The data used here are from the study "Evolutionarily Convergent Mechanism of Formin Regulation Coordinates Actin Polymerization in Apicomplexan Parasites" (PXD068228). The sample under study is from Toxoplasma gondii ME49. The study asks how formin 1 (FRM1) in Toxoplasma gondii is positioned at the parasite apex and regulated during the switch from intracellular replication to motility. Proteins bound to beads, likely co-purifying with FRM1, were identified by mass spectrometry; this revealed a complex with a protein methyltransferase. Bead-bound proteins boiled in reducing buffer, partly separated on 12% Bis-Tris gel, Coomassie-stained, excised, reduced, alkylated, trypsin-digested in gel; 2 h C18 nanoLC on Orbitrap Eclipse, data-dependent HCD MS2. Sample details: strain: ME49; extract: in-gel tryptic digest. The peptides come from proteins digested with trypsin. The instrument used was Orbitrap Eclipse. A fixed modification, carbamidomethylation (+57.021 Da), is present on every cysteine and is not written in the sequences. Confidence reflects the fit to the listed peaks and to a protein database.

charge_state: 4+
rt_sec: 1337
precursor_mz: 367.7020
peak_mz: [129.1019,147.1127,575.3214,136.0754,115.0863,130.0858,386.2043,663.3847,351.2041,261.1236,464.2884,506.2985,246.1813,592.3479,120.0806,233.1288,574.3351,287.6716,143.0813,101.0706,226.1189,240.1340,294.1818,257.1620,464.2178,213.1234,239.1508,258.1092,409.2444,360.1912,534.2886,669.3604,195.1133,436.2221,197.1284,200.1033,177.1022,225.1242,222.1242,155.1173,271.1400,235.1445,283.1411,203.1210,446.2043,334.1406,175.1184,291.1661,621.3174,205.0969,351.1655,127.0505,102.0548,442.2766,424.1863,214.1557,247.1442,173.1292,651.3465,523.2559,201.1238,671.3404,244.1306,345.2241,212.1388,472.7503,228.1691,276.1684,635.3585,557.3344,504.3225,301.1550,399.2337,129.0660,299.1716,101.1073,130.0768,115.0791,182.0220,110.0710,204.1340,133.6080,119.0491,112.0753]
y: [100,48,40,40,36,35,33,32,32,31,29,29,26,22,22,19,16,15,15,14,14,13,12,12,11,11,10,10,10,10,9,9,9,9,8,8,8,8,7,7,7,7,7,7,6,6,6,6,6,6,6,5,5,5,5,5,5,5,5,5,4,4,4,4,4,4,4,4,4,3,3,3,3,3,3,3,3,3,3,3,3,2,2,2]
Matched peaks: y1 +K at 147.1127; y2 +V at 246.1813; y3 +Y at 409.2444; y4 +P at 506.2985; y5 +Y at 669.3604; y6^2 +K at 399.2337; b2 +KQ at 257.1620; b3 +E at 386.2043; b6 +LGD at 671.3404; y1-H2O at 129.1019; y1-NH3 at 130.0858; y2-H2O at 228.1691; y2-NH3^2 at 115.0791; b2-H2O at 239.1508; b2-NH3 at 240.1340; b2-H2O^2 at 120.0806; b8-H2O^2 at 472.7503; a1 at 101.1073; internal PYV at 360.1912; internal YPY at 424.1863; internal GDKY at 464.2178; internal YPYV at 523.2559; immonium Q at 101.0706; immonium E at 102.0548; immonium Y at 136.0754
Possible identities:
1. KQELGDKYPYVK - 0.99
Elemental formula: C68H106N16O20; Precursor mass error: +1.3 ppm; Cleavages seen: 8 of 11; Measured neutral mass: 1466.779 Da; Residues whose order the peaks leave open: K1-Q2, L4-D6